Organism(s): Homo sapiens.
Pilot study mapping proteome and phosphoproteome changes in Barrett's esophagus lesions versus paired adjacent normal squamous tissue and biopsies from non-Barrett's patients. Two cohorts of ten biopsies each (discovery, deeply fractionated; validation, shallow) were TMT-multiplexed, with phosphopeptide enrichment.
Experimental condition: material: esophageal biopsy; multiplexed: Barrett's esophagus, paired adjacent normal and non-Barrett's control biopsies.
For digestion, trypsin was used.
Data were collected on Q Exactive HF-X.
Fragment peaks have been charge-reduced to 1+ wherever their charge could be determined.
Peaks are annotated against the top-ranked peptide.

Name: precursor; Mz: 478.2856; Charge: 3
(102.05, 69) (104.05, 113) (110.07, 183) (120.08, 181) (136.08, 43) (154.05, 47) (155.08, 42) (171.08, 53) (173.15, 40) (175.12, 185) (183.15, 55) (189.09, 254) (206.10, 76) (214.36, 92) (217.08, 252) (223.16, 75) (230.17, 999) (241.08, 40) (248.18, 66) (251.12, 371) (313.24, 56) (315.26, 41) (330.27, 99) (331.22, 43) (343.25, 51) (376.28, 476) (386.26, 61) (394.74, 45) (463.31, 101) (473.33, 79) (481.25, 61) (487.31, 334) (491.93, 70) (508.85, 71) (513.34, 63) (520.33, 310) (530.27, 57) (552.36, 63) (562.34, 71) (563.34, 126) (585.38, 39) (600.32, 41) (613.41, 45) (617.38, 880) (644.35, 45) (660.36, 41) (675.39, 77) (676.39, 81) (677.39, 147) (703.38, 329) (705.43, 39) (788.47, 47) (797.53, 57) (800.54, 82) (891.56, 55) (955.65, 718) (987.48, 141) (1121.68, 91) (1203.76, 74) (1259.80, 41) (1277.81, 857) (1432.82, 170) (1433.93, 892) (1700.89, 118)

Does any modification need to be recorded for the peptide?
Modified: yes (a TMT 6/10/11-plex tag on K4 and a TMT 6/10/11-plex tag on K9).

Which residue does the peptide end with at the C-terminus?
Lysine (K).

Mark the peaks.
- 376.28: y1 +K(tmt)
- 463.31: y2 +S
- 520.33: y3 +G
- 617.38: y4 +P
- 217.08: b2 +SE
- 703.38: b4 +EK(tmt)
- 223.16: y2-H2O 2+
- 189.09: a2
- 675.39: a4
- 102.05: imm E
- 230.17: cleaved tag

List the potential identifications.
SEEK(tmt)LPGSK(tmt)
Estimated confidence: near certain, 99%

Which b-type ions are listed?
b2 and b4.